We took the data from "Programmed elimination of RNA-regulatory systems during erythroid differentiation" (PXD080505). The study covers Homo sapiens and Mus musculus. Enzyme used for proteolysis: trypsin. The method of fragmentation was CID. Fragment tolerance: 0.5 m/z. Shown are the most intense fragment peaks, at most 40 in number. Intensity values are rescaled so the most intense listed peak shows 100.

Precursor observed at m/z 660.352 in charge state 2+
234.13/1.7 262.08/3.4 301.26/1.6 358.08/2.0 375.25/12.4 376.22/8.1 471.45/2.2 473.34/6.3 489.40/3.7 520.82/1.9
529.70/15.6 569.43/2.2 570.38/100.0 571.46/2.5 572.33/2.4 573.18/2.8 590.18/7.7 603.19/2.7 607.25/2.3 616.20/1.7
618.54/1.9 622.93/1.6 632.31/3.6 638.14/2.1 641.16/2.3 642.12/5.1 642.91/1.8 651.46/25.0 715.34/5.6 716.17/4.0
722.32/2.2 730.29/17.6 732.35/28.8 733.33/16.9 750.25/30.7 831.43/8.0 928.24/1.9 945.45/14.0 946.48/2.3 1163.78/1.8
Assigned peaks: y(1) 376.22, y(2) 473.34, y(3) 570.38, y(4) 730.29, y(5) 831.43, y(6) 945.45, y(7)++ 529.70, b(2) 262.08, b(3) 375.25, b(4) 489.40, b(5) 590.18, b(6) 750.25, b(5)-NH3 573.18, b(6)-H2O 732.35, a(2) 234.13, a(6) 722.32, precursor-H2O++ 651.46, y(3) isotope 571.46, b(6)-H2O isotope 733.33, y(6) isotope 946.48
Putative IDs:
#1 NFINTC[+57.0215]PPK[+229.1629] | 0.99
PTMs: carbamidomethylation on C6 and a TMT 6/10/11-plex tag on K9; Chemical formula: C56[13C]4H95N14[15N]O16S; Source protein: 2'-5'-oligoadenylate synthase 3 (Oas3, Q8VI93); Taxon: Mus musculus